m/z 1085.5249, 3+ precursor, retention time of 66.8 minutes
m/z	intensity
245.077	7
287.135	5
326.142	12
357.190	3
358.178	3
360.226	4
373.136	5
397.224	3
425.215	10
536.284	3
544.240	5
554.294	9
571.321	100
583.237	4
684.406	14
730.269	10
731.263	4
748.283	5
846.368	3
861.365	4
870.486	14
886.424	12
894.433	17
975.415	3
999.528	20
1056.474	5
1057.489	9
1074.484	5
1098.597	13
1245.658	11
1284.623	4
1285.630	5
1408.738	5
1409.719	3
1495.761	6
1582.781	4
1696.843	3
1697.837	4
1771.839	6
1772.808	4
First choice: EVDEQM(ox)LNVQNK(gg)NSSYFVEWIPNNVK
Match confidence: 99%
Lower-ranked matches: none found
Modified residues: oxidation on M6 and a diglycine remnant of ubiquitin on K12; Molecular formula: C142H216N38O48S; Calculated mass: 3253.5350 Da; Residues whose order the peaks leave open: E1-M6, Q10-K12, P22-N23, N24-K26
Peak labels: 245.077 -> int. DE; 357.190 -> int. NK(gg); 360.226 -> y3+; 373.136 -> int. DEQ; 397.224 -> int. WIP; 425.215 -> int. PNNV; 554.294 -> y5-NH3+; 571.321 -> y5+; 583.237 -> b5-H2O+; 684.406 -> y6+; 730.269 -> b6-H2O+; 731.263 -> b6-NH3+; 748.283 -> b6+; 861.365 -> b7+; 870.486 -> y7+; 975.415 -> b8+; 999.528 -> y8+; 1056.474 -> b9-H2O+; 1074.484 -> b9+; 1098.597 -> y9+; 1245.658 -> y10+; 1408.738 -> y11+; 1495.761 -> y12+; 1582.781 -> y13+; 1696.843 -> y14+; 1697.837 -> y14+ 13C

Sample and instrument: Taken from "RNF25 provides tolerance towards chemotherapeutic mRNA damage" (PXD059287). Taxonomy: Homo sapiens. Sample conditions: strain: HAP1; material: cells; dose: 5 µM; time: 4 hours; extract: diGly (ubiquitin remnant) peptide enrichment. Enzyme: trypsin. Data were collected with HCD fragmentation on Q Exactive Plus.